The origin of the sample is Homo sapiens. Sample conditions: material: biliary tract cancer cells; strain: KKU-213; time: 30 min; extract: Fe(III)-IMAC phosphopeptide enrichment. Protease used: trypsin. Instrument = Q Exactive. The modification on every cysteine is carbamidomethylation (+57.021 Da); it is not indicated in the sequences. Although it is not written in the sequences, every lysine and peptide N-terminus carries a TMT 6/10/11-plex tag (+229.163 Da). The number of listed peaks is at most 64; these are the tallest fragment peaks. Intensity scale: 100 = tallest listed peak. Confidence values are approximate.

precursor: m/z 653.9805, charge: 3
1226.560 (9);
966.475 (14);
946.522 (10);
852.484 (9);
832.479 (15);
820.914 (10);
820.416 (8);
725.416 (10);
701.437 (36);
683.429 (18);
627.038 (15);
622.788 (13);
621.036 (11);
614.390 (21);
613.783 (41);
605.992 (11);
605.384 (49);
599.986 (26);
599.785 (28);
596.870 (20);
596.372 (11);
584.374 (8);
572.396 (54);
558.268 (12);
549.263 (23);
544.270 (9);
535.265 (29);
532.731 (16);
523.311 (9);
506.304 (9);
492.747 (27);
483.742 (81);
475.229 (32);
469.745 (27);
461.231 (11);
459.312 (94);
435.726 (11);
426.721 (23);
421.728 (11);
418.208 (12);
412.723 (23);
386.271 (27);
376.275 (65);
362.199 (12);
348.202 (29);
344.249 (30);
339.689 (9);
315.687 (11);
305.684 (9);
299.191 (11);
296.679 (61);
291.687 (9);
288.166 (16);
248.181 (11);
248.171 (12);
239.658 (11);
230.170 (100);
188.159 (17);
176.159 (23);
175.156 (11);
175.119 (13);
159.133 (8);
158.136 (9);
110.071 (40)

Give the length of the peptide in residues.
11 amino acid residues.

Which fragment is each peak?
376.275 y1 | 523.311 y2 | 386.271 b1 | 532.731 b6²⁺ | 459.312 y2-CH4SO | 572.396 y3-CH4SO | 701.437 y4-CH4SO | 832.479 y5-CH4SO | 946.522 y6-CH4SO | 506.304 b2-NH3 | 296.679 b3-H3PO4²⁺ | 362.199 b4-H3PO4²⁺ | 426.721 b5-H3PO4²⁺ | 966.475 b6-H3PO4 | 483.742 b6-H3PO4²⁺ | 549.263 b7-H3PO4²⁺ | 1226.560 b8-H3PO4 | 613.783 b8-H3PO4²⁺ | 110.071 H immonium | 230.170 whole tag

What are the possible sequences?
RHS(ph)MENMELM(ox)K [confident, 99%]

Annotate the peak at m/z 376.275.
m/z 376.275 is identified as y1, representing the last residue (K), charge 1+.

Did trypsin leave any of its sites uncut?
Yes, 1: after R1.

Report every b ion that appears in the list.
b1 and b6.

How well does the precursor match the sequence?
m/z (calc) = 653.9801; error = +0.7 ppm.